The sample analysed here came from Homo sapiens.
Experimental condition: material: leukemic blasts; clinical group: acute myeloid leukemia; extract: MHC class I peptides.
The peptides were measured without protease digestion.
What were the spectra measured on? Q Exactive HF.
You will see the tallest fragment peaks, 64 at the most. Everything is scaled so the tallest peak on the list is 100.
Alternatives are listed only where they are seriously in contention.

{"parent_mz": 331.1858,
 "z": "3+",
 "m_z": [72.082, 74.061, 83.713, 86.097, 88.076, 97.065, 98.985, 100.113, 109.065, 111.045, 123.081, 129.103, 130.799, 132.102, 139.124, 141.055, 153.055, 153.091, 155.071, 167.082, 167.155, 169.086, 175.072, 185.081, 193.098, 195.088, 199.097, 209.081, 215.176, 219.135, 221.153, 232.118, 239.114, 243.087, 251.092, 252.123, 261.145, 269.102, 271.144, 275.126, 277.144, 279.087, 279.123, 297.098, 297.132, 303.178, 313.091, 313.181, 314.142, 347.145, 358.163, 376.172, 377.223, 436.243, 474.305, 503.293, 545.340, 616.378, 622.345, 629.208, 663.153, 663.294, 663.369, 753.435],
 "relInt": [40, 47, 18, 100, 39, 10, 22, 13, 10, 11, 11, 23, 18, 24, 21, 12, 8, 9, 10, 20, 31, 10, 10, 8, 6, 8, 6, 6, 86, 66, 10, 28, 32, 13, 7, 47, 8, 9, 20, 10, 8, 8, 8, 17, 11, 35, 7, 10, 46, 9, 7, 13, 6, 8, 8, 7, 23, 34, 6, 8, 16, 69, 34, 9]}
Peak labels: y1 +L = 132.102, y2 +S = 219.135, y4 +RV = 474.305, y5 +A = 545.340, y6 +A = 616.378, y7 +H = 753.435, y7²⁺ = 377.223, b2 +TH = 239.114, b3 +H = 376.172, b3-H2O = 358.163, a1 = 74.061, HAAR internal = 436.243, V immonium = 72.082, L/I immonium = 86.097
Sequence: THHAARVSL
Estimated confidence: 0.98
Competing matches: n/a
Precursor error: -0.3 ppm
Share of listed intensity explained: 32%
Source protein: Histone-lysine N-methyltransferase KMT5C (KMT5C, Q86Y97)
Position in protein: 348-356
Species: Homo sapiens